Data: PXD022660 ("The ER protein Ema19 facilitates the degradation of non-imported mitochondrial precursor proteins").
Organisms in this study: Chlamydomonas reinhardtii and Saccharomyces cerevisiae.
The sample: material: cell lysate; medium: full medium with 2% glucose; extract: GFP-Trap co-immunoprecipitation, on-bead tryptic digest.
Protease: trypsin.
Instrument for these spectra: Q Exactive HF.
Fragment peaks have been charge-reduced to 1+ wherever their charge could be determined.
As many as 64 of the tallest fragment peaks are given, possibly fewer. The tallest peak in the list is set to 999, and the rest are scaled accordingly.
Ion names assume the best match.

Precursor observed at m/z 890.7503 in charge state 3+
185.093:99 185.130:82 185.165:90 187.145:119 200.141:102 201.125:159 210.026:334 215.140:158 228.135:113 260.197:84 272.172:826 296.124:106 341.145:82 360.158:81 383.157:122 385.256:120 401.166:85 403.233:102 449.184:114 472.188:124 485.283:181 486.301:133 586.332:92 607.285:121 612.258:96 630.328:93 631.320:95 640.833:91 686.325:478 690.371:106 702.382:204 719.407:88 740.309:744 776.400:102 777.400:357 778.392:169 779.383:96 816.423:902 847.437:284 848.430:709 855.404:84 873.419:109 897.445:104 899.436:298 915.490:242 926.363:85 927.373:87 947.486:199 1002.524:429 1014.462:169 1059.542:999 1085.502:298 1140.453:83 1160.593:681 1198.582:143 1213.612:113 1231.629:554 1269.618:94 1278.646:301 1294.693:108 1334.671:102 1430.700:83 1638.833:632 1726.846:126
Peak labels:
y2 +PR	272.172
y3 +I	385.256
y4 +T	486.301
y6 +SE	702.382
y7 +N	816.423
y8 +V	915.490
y9 +S	1002.524
y10 +G	1059.542
y11 +T	1160.593
y12 +A	1231.629
b4	341.145
b5 +M	472.188
b8 +YYQ	926.363
y12-18	1213.612
y17-18	1726.846
int PSES	401.166
int PGMY	449.184
int PGMYYQ	740.309
b8 iso1	927.373
First choice: DAPGMYYQPSESIATGSVNSETIPR
Reliability: very high
Formula: C114H176N30O42S; Share of listed intensity explained: 46%; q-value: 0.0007; Protein match: Large ribosomal subunit protein mL58 (MRPL20, P22354); Neutral mass: 2669.229 Da; Stretches of unproven order: D1-G4, Y6-Q8, P9-I13, S20-E21, P24-R25